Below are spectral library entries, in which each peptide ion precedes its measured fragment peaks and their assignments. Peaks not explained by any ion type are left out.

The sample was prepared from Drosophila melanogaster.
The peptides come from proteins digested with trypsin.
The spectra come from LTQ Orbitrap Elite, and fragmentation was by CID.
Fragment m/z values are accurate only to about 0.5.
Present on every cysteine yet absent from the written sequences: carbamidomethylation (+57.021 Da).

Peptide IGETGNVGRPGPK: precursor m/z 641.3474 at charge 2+
226.20 (78%) = y(2)-H2O
244.24 (17%) = y(2)
373.38 (19%) = a(4)
398.32 (35%) = y(4)
492.08 (82%) = y(10)²⁺
536.41 (50%) = y(5)-H2O
554.49 (42%) = y(5)
556.42 (77%) = y(11)²⁺
611.45 (100%) = y(6)
612.48 (30%) = y(6)+i
710.59 (39%) = y(7)
856.60 (17%) = a(9)
881.67 (35%) = y(9)
882.67 (24%) = y(9)+i
884.56 (32%) = b(9)
885.76 (19%) = b(9)+i
982.75 (34%) = y(10)
Confidence: 99%